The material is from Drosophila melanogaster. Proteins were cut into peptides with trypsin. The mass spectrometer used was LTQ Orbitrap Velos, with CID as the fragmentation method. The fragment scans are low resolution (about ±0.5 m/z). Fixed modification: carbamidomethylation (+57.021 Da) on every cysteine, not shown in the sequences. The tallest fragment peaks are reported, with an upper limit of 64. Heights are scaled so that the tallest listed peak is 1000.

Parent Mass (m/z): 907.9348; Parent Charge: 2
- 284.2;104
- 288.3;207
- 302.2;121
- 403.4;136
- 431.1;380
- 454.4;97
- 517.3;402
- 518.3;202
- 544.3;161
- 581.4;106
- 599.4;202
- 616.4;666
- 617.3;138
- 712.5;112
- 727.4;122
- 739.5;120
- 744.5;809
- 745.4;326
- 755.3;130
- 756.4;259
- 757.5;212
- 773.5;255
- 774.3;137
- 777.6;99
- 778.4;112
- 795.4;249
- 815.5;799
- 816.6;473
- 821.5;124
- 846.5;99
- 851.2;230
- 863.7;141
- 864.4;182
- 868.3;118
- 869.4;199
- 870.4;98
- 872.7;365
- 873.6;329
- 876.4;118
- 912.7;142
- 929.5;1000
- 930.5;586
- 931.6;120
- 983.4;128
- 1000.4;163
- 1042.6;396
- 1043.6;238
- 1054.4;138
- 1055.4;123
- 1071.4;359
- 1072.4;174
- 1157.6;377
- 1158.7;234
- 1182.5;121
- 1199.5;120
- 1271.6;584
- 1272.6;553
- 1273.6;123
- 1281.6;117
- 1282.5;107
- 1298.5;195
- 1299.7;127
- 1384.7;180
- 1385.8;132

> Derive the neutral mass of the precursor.
1813.855 Da, found by subtracting 1.00728 from the m/z and multiplying the difference by 2.

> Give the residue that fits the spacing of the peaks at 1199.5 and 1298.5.
The separation is 99.0, consistent with valine (V) at residue mass 99.1.

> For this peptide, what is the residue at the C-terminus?
Arginine, R.

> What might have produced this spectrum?
DWEINDLNAQVNDLR, 99%

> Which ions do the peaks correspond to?
929.5 (y8), 744.5 (y6), 815.5 (y7), 616.4 (y5), 930.5 (y8 13C), 1271.6 (y11), 1272.6 (y11 13C), 816.6 (y7 13C), 517.3 (y4), 1042.6 (y9), 431.1 (b3), 1157.6 (y10), 1071.4 (b9), 745.4 (y6 13C), 773.5 (b6), 1043.6 (y9 13C), 1158.7 (y10 13C), 288.3 (y2), 599.4 (y5-NH3), 869.4 (b7-NH3), 1298.5 (b11), 1384.7 (y12), 1072.4 (b9 13C), 1000.4 (b8), 544.3 (b4), 617.3 (y5 13C), 1054.4 (b9-NH3), 774.3 (b6 13C), 403.4 (y3), 1385.8 (y12 13C), 755.3 (b6-H2O), 983.4 (b8-NH3), 1299.7 (b11 13C), 727.4 (y6-NH3), 1182.5 (b10-NH3), 302.2 (b2), 1199.5 (b10), 1281.6 (b11-NH3), 1282.5 (b11-NH3 13C), 284.2 (b2-H2O), 870.4 (b7-NH3 13C)

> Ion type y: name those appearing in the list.
y2, y3, y4, y5, y6, y7, y8, y9, y10, y11 and y12.